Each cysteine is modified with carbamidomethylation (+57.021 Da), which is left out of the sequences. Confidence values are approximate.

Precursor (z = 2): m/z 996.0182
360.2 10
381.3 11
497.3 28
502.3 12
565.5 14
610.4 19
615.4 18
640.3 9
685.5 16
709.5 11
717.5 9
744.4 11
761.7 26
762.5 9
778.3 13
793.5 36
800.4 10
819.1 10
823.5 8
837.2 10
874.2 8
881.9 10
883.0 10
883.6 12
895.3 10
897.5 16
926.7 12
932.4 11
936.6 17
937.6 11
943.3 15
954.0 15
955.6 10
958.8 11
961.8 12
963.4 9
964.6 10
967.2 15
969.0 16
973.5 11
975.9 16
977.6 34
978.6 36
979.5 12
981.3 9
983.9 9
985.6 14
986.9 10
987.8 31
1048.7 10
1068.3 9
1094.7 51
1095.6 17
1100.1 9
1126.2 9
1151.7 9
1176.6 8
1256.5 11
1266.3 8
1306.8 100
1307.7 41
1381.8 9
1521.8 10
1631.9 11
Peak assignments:
  360.2 y3
  497.3 y4
  610.4 y5
  685.5 b7
  709.5 y6
  761.7 y15(2+)
  819.1 y16(2+)
  823.5 y7
  897.5 b9
  936.6 y8
  937.6 y8 13C
  1094.7 y10
  1095.6 y10 13C
  1151.7 b12-NH3
  1306.8 y12
  1307.7 y12 13C
  1381.8 b14
  1521.8 y15
  1631.9 b16
Ranked matches:
#1 LLQDSGAPDGTLNVIHGQR	99%
Theoretical neutral mass: 1990.0232 Da | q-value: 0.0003 | Protein match: Methylmalonate-semialdehyde/malonate-semialdehyde dehydrogenase [acylating], mitochondrial (ALDH6A1, A0A3Q2KSA1) | Residues: 224-242 | Species: Equus caballus | Precursor neutral mass: 1990.022 Da | Residues whose order the peaks leave open: L1-Q3, S5-A7, P8-D9, G10-T11, G17-R19

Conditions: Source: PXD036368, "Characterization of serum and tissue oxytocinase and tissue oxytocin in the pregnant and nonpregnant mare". Origin (species): Equus caballus. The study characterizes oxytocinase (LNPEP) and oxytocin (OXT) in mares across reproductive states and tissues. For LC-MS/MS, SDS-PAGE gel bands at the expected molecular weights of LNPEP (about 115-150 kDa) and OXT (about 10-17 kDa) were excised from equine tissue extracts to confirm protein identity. Protease for the digest: trypsin. The data come from Orbitrap Fusion. Expect fragment mass errors of up to 0.5 m/z.